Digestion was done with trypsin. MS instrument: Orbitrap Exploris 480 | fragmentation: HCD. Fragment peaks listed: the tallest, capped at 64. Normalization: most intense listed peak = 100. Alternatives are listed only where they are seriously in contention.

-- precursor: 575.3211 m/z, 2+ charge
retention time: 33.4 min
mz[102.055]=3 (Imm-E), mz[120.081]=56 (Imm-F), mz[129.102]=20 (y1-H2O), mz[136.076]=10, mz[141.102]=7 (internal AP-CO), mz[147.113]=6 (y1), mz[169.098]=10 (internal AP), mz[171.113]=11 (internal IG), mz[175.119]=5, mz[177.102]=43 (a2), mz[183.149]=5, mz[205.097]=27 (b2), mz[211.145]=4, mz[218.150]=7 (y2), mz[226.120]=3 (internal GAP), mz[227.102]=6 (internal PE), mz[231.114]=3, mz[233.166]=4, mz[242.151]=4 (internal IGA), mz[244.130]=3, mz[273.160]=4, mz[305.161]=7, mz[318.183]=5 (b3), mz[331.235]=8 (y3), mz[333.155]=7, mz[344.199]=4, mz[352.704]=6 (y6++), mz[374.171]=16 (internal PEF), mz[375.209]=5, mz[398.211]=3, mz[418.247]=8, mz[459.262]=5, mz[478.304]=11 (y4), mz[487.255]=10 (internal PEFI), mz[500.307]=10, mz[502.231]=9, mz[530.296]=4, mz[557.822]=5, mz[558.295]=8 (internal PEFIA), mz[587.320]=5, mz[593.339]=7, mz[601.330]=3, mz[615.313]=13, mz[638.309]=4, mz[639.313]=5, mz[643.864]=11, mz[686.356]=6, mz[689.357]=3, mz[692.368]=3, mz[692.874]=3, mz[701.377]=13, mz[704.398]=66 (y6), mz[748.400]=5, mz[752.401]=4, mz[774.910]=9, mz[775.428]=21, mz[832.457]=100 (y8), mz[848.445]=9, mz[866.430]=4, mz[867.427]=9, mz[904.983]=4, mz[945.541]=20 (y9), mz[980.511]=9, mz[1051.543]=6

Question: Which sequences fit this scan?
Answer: GFIGAPEFIAK
Estimated probability: 0.99
Alternatives: none close

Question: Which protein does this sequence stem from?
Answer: Aminotransferase (Celly_0638, F0RB71, Cellulophaga lytica), residues 248 to 258.

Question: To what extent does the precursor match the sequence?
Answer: The calculated m/z equals 575.3188; accordingly, the error equals +4.0 ppm.

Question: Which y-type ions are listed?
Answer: y1, y2, y3, y4, y6, y8 and y9.